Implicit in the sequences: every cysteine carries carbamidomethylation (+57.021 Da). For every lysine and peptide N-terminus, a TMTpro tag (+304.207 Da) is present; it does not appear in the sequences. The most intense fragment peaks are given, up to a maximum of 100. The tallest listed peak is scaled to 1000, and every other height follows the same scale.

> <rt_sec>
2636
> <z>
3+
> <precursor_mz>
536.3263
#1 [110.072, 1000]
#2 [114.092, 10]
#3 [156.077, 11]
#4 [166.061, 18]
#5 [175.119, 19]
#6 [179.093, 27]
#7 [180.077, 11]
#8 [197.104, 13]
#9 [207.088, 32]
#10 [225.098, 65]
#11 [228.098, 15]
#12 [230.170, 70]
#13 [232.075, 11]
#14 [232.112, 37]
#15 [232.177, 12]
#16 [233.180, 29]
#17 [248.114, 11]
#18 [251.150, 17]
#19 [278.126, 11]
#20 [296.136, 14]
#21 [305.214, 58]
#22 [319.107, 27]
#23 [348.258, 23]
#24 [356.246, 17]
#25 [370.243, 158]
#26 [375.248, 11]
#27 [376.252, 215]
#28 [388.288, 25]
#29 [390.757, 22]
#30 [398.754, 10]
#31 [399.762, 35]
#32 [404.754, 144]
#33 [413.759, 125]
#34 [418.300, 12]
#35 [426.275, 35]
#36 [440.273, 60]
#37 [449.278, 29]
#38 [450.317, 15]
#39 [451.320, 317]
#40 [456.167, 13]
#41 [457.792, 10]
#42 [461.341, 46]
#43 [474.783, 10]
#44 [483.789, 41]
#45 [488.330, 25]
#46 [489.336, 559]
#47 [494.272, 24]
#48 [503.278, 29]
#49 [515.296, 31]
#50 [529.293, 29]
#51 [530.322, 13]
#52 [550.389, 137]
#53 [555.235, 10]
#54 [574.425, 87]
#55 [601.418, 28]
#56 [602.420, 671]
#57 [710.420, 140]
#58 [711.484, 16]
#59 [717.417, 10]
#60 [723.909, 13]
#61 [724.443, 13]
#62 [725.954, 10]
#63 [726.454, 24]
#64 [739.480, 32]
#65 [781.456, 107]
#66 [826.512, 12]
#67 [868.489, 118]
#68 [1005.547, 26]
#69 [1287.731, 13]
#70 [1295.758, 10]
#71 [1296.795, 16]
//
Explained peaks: 451.320 (y1 +K) | 550.389 (y2 +V) | 710.420 (y3 +C) | 781.456 (y4 +A) | 868.489 (y5 +S) | 1005.547 (y6 +H) | 503.278 (y6++) | 376.252 (b1 +A) | 489.336 (b2 +L) | 602.420 (b3 +I) | 739.480 (b4 +H) | 370.243 (b4++) | 826.512 (b5 +S) | 413.759 (b5++) | 449.278 (b6++ +A) | 529.293 (b7++ +C) | 494.272 (y6-H2O++) | 404.754 (b5-H2O++) | 440.273 (b6-H2O++) | 348.258 (a1) | 461.341 (a2) | 574.425 (a3) | 711.484 (a4) | 530.322 (precursor-H2O+++) | 197.104 (internal HS-CO) | 207.088 (internal HS-H2O) | 225.098 (internal HS) | 232.075 (internal AC) | 251.150 (internal IH) | 278.126 (internal HSA-H2O) | 296.136 (internal HSA) | 319.107 (internal SAC) | 456.167 (internal HSAC) | 110.072 (imm(H)) | 305.214 (tag ion)
Leading candidate: ALIHSACVK (99%)
Modifications: only the fixed ones; Precursor error: +3.0 ppm; Bonds covered: 8 of 8; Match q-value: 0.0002; Protein's organism: Homo sapiens; Order taken from the database: none

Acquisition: Sample details: organism: Homo sapiens; influenza A virus; strain: A549; material: cells; fraction: F14. Peptides were generated by digestion with trypsin. Frag. method: HCD.